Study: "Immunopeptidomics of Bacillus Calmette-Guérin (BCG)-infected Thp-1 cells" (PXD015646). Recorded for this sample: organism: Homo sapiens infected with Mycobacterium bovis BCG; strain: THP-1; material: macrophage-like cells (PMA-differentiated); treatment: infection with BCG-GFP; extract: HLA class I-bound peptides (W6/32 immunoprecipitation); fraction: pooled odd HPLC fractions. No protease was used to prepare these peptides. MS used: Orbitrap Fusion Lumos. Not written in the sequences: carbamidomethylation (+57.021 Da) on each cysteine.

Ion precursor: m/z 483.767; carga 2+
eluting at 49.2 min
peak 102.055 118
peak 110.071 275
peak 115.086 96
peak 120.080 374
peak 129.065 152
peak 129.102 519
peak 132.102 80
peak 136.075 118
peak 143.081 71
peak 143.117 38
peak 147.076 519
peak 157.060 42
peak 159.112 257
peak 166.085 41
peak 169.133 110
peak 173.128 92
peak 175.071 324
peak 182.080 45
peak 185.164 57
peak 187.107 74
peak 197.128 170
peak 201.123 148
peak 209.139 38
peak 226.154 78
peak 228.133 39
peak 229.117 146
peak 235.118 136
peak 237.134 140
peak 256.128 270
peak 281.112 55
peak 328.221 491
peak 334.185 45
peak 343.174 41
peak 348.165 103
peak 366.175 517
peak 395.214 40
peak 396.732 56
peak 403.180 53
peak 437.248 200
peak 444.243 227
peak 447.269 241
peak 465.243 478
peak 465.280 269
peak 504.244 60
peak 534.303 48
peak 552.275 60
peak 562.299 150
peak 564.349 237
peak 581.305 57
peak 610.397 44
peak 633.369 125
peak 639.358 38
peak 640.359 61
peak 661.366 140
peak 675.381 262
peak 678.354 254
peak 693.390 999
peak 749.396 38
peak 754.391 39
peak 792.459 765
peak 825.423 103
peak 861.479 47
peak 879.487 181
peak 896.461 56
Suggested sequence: SSVEVHPVL
Chance of being right: 0.99
Calculated monoisotopic mass: 965.5182 Da
Matched intensity: 68%
From protein: YTH domain-containing family protein 3 (YTHDF3, Q7Z739)
Order not fixed by the main ion series: P7-V8
Fragment ions: 132.102 -> y1, 328.221 -> y3, 465.280 -> y4, 564.349 -> y5, 693.390 -> y6, 792.459 -> y7, 396.732 -> y7^2+, 879.487 -> y8, 175.071 -> b2, 403.180 -> b4, 447.269 -> y4-H2O, 675.381 -> y6-H2O, 861.479 -> y8-H2O, 157.060 -> b2-H2O, 256.128 -> b3-H2O, 147.076 -> a2, 159.112 -> internal SV-CO, 169.133 -> internal PV-CO, 187.107 -> internal SV, 197.128 -> internal PV, 201.123 -> internal VE-CO, 209.139 -> internal VH-CO, 229.117 -> internal VE, 235.118 -> internal HP, 237.134 -> internal VH, 334.185 -> internal VHP, 348.165 -> internal EVH-H2O, 366.175 -> internal EVH, 465.243 -> internal VEVH, 102.055 -> immonium E, 110.071 -> immonium H